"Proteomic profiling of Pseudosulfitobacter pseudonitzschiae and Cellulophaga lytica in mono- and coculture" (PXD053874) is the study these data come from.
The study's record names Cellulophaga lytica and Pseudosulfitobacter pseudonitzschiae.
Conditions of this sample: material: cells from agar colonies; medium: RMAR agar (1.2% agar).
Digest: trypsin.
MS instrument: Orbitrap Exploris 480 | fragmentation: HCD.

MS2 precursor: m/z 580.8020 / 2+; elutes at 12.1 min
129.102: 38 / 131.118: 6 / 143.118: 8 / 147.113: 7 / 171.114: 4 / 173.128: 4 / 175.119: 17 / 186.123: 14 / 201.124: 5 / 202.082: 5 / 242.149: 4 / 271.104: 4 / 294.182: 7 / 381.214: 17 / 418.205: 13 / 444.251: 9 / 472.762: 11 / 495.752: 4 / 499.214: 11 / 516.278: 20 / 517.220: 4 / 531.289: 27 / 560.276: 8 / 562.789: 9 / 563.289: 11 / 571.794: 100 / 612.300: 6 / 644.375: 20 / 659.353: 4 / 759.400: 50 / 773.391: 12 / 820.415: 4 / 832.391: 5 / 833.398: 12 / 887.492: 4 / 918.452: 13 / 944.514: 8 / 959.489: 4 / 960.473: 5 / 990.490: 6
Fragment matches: 175.119 is y1 | 186.123 is internal GK | 242.149 is internal IQ | 418.205 is y3 | 444.251 is y7²⁺ | 472.762 is y8²⁺ | 499.214 is b5-H2O | 516.278 is y9²⁺ | 531.289 is y4 | 571.794 is p-H2O²⁺ | 612.300 is b6-H2O | 644.375 is y5 | 759.400 is y6 | 887.492 is y7 | 944.514 is y8
Best candidate: ESGKDIIQDR 0.99
Modifications: none | Calculated monoisotopic mass: 1159.5833 Da | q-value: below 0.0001 | Source protein: Deoxyadenosine kinase (Celly_1960, F0RD81) | Taxon: Cellulophaga lytica | Neutral mass: 1159.589 Da | Residues the ladder does not order: Q8-D9